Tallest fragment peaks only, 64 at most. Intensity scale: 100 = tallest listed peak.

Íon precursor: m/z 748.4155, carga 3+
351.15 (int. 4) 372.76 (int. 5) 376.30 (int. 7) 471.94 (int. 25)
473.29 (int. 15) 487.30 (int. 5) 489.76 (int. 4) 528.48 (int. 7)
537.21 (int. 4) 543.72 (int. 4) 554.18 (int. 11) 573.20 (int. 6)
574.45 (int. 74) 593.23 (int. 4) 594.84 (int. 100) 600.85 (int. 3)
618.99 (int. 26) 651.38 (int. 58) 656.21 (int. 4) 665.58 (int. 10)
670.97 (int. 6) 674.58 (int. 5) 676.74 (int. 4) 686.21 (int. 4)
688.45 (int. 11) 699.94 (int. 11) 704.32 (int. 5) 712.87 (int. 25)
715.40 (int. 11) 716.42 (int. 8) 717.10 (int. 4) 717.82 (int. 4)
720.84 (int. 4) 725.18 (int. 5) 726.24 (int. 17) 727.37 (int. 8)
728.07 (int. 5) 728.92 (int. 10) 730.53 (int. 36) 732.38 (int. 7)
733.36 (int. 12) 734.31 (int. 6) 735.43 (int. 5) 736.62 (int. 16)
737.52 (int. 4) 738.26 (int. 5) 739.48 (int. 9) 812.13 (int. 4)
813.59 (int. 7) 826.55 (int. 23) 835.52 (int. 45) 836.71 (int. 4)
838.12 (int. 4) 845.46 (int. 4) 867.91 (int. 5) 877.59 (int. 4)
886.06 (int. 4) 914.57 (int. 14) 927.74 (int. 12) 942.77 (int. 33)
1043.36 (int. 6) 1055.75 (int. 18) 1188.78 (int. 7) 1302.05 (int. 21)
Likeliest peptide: [TMT6plex]-RSAEEEAADLPTK[Acetyl]PTK[TMT6plex] (secure)
Theoretical neutral mass: 2242.2211 Da | Share of listed intensity explained: 52% | Bond coverage: 6 of 15 | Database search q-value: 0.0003 | Protein match: PEST proteolytic signal-containing nuclear protein (PCNP, Q8WW12) | Residues: 52-67 | Organism: Homo sapiens | Measured neutral mass: 2242.225 Da | Residues the ladder does not order: R1-S2, A3-D9, T12-K13, P14-T15
Annotated peaks: 376.30: y1 | 574.45: y3 | 845.46: y5 | 942.77: y6 | 471.94: y6++ | 1055.75: y7 | 886.06: y14++ | 473.29: b2 | 1188.78: b9 | 594.84: b9++ | 651.38: b10++ | 699.94: b11++ | 835.52: b13++ | 914.57: b6-NH3 | 826.55: b13-H2O++

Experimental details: The sample comes from Homo sapiens. Sample details: material: cells; health: high grade serous ovarian cancer; extract: acetyl-lysine peptide enrichment (acetylome); multiplexed conditions: cell line pairs (platinum-sensitive and resistant), carboplatin 8 h, 24 h or vehicle, plus bridge channel. Protease used: trypsin. Data were collected with CID fragmentation on Orbitrap Fusion. Low-resolution MS/MS; allow 0.5 m/z on fragment masses.